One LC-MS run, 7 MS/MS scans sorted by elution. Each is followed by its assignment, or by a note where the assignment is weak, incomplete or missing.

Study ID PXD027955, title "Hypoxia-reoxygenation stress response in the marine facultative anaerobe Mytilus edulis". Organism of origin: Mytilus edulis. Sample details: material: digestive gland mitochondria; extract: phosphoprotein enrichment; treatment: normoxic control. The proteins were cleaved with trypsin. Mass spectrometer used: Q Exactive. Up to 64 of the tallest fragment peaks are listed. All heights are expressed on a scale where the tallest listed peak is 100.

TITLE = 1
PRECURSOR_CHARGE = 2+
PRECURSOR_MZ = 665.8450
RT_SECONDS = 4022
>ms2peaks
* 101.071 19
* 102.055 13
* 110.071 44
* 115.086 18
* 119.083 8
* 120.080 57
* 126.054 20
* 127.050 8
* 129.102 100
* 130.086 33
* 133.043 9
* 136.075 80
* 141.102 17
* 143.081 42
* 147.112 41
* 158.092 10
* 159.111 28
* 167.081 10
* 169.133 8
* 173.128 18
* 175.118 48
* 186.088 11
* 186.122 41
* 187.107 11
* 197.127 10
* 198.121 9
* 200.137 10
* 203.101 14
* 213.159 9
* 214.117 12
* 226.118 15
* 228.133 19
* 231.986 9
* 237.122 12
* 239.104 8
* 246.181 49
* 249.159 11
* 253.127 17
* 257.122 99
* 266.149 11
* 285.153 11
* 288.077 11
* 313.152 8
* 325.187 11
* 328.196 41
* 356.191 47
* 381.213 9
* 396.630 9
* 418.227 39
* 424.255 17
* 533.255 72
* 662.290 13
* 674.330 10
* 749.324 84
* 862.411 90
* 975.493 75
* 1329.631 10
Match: AANVLLSEN(deam)GDVK
Probability: 99%
Precursor neutral mass: 1329.675 Da
Peaks accounted for: immonium E = 102.055, a2 = 115.086, y1-H2O = 129.102, y1-NH3 = 130.086, b2 = 143.081, y1 = 147.112, AN-CO internal = 158.092, AN internal = 186.088, NV-CO internal = 186.122, VL internal = 213.159, NV internal = 214.117, y2 = 246.181, b3 = 257.122, ANV internal = 285.153, a4 = 328.196, b4 = 356.191, y4 = 418.227, y5 = 533.255, y6 = 662.290, y7 = 749.324, y8 = 862.411, y9 = 975.493

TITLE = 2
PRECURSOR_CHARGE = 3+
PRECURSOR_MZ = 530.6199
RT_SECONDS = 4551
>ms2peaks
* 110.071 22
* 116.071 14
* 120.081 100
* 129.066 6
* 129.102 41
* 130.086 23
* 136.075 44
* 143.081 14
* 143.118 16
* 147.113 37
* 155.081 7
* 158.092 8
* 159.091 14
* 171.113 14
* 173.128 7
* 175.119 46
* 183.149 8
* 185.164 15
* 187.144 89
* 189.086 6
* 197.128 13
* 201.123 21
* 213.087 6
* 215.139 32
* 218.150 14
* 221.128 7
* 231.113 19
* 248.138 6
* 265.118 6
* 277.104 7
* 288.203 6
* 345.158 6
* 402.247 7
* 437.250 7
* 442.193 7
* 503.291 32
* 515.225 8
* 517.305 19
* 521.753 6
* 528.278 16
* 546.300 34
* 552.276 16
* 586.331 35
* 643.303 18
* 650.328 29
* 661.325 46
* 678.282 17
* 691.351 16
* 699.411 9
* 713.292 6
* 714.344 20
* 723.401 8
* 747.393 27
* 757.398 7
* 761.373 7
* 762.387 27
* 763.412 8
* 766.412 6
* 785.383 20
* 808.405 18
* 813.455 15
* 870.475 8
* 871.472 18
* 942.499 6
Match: TILGPTENIM(ox)TINR as its M+1 isotope
Probability: 90%
Precursor neutral mass: 1588.838 Da (M+1 peak)
Peaks accounted for: y1-NH3 = 158.092, y1 = 175.119, a2 = 187.144, b2-H2O = 197.128, b2 = 215.139, y3 = 402.247, PTEN internal = 442.193, y4 = 503.291, y5-CH4SO = 586.331, y5 = 650.328, y6-CH4SO = 699.411, y6 = 763.412, y7-CH4SO = 813.455, y8-CH4SO = 942.499

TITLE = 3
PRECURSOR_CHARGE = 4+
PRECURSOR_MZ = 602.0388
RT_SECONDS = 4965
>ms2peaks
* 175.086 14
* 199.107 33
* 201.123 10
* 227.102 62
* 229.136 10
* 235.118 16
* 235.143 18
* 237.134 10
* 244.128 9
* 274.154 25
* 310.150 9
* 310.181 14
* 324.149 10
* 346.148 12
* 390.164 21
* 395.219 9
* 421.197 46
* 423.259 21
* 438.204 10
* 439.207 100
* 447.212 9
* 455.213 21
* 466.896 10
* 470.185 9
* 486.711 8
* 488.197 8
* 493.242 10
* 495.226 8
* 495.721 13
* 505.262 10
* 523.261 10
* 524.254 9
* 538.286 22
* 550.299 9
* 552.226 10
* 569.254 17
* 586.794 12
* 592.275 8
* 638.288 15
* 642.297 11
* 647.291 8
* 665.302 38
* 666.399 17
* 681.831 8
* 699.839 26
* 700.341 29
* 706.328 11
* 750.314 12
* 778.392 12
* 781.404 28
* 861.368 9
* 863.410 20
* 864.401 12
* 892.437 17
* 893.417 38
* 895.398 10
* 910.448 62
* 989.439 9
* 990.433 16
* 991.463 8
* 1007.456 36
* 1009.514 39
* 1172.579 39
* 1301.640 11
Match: W(ox)VHPEIDNPEYVEDKDLYK
Probability: 65%
Competing matches: WVH(ox)PEIDNPEYVEDKDLYK (10%); another sequence or form (25%)
The peaks do not settle the modification site.
Precursor neutral mass: 2404.126 Da
Peaks accounted for, assuming the first: a1 = 175.086, PE-CO internal = 199.107, PE internal = 227.102, HP internal = 235.118, VH internal = 237.134, DK internal = 244.128, a2 = 274.154, b5-H2O++ = 324.149, PEY internal = 390.164, b3-H2O = 421.197, y3 = 423.259, b7-H2O++ = 438.204, b3 = 439.207, b7++ = 447.212, PEID internal = 455.213, y11+++ = 466.896, EDKD internal = 488.197, b8-H2O++ = 495.226, b8-NH3++ = 495.721, y8++ = 505.262, y4 = 538.286, PEIDN internal = 569.254, y9++ = 586.794, b5-H2O = 647.291, b5 = 665.302, y11++ = 699.839, y11++ isotope = 700.341, b6 = 778.392, y6 = 781.404, b14-H2O++ = 861.368, y7-H2O = 892.437, b7 = 893.417, y7 = 910.448, b8-H2O = 989.439, b8-NH3 = 990.433, b8 = 1007.456, y8 = 1009.514, y9 = 1172.579

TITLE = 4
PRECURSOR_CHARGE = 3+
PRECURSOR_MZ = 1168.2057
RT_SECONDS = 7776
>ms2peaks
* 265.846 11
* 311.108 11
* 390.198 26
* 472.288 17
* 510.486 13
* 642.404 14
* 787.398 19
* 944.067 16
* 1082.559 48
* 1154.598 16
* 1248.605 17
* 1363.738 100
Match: LFEYM(ox)YSTAPSPSC(cam)ADSGSAPLAGYGYGLPLSR as its M+1 isotope
Probability: 55%
Competing matches: another sequence or form (45%)
Precursor neutral mass: 3501.595 Da (M+1 peak)
Peaks accounted for: YM(ox) internal = 311.108, b3 = 390.198, y4 = 472.288, y6 = 642.404, y10 = 1082.559, y13 = 1363.738

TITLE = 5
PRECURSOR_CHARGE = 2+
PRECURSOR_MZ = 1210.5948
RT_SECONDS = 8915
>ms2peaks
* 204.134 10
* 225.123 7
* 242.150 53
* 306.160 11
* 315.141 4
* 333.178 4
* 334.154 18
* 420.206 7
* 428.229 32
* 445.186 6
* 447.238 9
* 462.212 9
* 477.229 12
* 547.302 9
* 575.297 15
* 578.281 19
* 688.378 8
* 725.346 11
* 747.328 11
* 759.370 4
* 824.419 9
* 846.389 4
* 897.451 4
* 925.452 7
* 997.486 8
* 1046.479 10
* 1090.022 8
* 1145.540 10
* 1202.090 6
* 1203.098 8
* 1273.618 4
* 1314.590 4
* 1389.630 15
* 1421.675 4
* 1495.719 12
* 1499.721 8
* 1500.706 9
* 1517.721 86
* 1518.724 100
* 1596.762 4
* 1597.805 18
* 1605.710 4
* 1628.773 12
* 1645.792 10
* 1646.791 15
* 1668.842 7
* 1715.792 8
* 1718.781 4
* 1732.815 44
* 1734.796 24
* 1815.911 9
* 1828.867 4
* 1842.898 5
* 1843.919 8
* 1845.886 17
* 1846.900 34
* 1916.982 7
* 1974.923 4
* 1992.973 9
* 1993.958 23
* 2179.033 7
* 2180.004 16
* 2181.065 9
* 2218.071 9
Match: IQWFLSQPFQVAEVFTGSEGK + a sodium ion in place of a proton (+21.982 Da) (site open)
Probability: 90%
Precursor neutral mass: 2419.175 Da
Peaks accounted for: y2 = 204.134, b2-NH3 = 225.123, b2 = 242.150, WF-CO internal = 306.160, y3 = 333.178, WF internal = 334.154, y4 = 420.206, b3 = 428.229, WFL internal = 447.238, QWF internal = 462.212, y5 = 477.229, a4 = 547.302, b4 = 575.297, y6 = 578.281, b5 = 688.378, y7 = 725.346, y14++ = 759.370, y8 = 824.419, y10 = 1046.479, y19++ = 1090.022, y11 = 1145.540, prec-NH3++ = 1202.090, y12 = 1273.618, y14-H2O = 1499.721, y14-NH3 = 1500.706, y14 = 1517.721, y14 isotope = 1518.724, b13 = 1596.762, y15-NH3 = 1628.773, y15 = 1645.792, y15 isotope = 1646.791, y16-NH3 = 1715.792, y16 = 1732.815, y17-NH3 = 1828.867, b15 = 1842.898, y17 = 1845.886, y17 isotope = 1846.900, y18-H2O = 1974.923, y18 = 1992.973, y19 = 2179.033

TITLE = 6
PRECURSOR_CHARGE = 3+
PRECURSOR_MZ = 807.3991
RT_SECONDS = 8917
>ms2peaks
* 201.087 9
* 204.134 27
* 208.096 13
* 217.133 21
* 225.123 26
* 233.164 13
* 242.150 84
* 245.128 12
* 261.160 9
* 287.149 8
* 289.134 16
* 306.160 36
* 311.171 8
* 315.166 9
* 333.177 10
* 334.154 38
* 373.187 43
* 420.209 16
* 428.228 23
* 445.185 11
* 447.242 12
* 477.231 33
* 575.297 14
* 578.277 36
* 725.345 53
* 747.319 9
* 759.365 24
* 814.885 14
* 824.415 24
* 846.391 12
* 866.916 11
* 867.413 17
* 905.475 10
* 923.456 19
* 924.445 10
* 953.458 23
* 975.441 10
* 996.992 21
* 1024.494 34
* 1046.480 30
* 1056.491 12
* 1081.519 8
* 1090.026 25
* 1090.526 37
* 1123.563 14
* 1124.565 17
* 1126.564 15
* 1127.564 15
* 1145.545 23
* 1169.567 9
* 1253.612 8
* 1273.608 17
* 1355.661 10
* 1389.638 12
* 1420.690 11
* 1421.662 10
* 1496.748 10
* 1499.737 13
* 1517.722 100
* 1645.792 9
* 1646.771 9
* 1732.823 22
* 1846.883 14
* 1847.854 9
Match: IQWFLSQPFQVAEVFTGSEGK, carrying a sodium ion in place of a proton (+21.982 Da) at an undetermined site
Probability: 90%
Precursor neutral mass: 2419.175 Da
Peaks accounted for: y2 = 204.134, PF-CO internal = 217.133, b2-NH3 = 225.123, FL-CO internal = 233.164, b2 = 242.150, PF internal = 245.128, FL internal = 261.160, WF-CO internal = 306.160, y3-H2O = 315.166, y3 = 333.177, WF internal = 334.154, QPF internal = 373.187, y4 = 420.209, b3 = 428.228, WFL internal = 447.242, y5 = 477.231, b4 = 575.297, y6 = 578.277, y7 = 725.345, y14++ = 759.365, y15-NH3++ = 814.885, y8 = 824.415, y16++ = 866.916, y16++ isotope = 867.413, y17++ = 923.456, y9 = 975.441, y18++ = 996.992, y10 = 1046.480, y19-NH3++ = 1081.519, y19++ = 1090.026, y19++ isotope = 1090.526, y11 = 1145.545, y12 = 1273.608, y13 = 1420.690, y14 = 1517.722, y15 = 1645.792, y16 = 1732.823

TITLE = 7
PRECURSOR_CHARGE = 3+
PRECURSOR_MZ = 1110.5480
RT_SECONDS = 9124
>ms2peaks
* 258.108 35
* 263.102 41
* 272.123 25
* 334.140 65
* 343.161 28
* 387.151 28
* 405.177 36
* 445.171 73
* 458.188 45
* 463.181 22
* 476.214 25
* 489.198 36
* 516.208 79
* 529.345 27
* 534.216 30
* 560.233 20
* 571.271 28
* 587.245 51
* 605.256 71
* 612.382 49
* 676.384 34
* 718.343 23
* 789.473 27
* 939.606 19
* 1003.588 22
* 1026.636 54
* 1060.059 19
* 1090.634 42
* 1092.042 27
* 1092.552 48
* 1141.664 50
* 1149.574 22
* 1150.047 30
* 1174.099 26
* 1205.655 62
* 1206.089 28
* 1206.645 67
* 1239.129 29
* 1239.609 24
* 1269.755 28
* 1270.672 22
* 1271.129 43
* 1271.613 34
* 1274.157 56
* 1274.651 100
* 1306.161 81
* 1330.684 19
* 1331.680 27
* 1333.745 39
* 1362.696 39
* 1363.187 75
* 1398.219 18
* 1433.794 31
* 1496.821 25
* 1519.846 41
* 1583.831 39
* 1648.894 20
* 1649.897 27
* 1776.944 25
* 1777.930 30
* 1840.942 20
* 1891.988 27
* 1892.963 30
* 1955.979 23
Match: EAFDAAIAELDNLDQESYKDSTLIM(ox)QLLR as its M+1 isotope
Probability: 99%
Precursor neutral mass: 3328.622 Da (M+1 peak)
Peaks accounted for: DAA internal = 258.108, AFD internal = 334.140, LDN internal = 343.161, AFDA internal = 405.177, b4-H2O = 445.171, DNLD internal = 458.188, b4 = 463.181, b5-H2O = 516.208, y4 = 529.345, b5 = 534.216, b6-H2O = 587.245, b6 = 605.256, y5-CH4SO = 612.382, y5 = 676.384, b7 = 718.343, y6 = 789.473, y8 = 1003.588, y9-CH4SO = 1026.636, y18-CH4SO++ = 1060.059, y9 = 1090.634, y18++ = 1092.042, y18++ isotope = 1092.552, y10-CH4SO = 1141.664, y19++ = 1149.574, y10 = 1205.655, y20++ = 1206.089, y11-CH4SO = 1269.755, y22-CH4SO++ = 1274.157, y22-CH4SO++ isotope = 1274.651, y22++ = 1306.161, y23-CH4SO++ = 1330.684, y11 = 1333.745, y23++ = 1362.696, y23++ isotope = 1363.187, y24++ = 1398.219, y12 = 1496.821, y13-CH4SO = 1519.846, y13 = 1583.831, y14-CH4SO = 1648.894, y14-CH4SO isotope = 1649.897, y15-CH4SO = 1776.944, y15 = 1840.942, y16 = 1955.979